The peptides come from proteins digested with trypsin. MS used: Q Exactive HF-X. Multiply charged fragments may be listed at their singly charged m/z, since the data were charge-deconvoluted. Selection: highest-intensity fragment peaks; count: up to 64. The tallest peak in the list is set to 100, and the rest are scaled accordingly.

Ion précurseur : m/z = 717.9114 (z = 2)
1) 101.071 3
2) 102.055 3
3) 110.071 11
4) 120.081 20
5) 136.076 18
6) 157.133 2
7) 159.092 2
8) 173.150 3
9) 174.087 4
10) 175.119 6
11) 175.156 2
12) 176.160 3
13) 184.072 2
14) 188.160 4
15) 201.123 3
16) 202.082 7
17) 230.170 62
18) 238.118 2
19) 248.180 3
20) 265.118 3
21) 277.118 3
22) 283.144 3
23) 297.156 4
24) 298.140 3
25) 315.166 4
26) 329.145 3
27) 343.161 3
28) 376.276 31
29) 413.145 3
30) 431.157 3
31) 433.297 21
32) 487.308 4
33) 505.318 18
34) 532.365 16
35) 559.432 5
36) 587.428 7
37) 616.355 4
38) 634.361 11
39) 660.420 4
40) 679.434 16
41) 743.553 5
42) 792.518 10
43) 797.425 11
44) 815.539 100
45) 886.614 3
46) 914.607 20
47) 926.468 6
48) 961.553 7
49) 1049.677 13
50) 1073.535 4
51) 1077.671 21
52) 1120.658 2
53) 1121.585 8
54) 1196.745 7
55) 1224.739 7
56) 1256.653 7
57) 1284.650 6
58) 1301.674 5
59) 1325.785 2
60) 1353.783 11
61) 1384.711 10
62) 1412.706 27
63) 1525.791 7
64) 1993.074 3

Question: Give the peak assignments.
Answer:
* 376.276 = y1 +K[TMT6plex]
* 433.297 = y2 +G
* 532.365 = y3 +V
* 679.434 = y4 +F
* 792.518 = y5 +L
* 1120.658 = y9
* 202.082 = b2 +NS
* 315.166 = b3 +L
* 184.072 = b2-18
* 297.156 = b3-18
* 298.140 = b3-17
* 174.087 = a2
* 329.145 = internal GGDV
* 343.161 = internal LGGD
* 120.081 = imm F
* 230.170 = whole tag

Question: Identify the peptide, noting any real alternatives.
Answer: NSLGGDVLFVGK[TMT6plex] (confidence 99%)

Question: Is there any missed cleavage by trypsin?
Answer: There are none.

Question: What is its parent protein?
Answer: 5'-3' exoribonuclease 2 (XRN2, Q9H0D6), residues 677 to 688.

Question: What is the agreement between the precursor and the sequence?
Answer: Since the calculated m/z is 717.9113, the error works out to +0.1 ppm.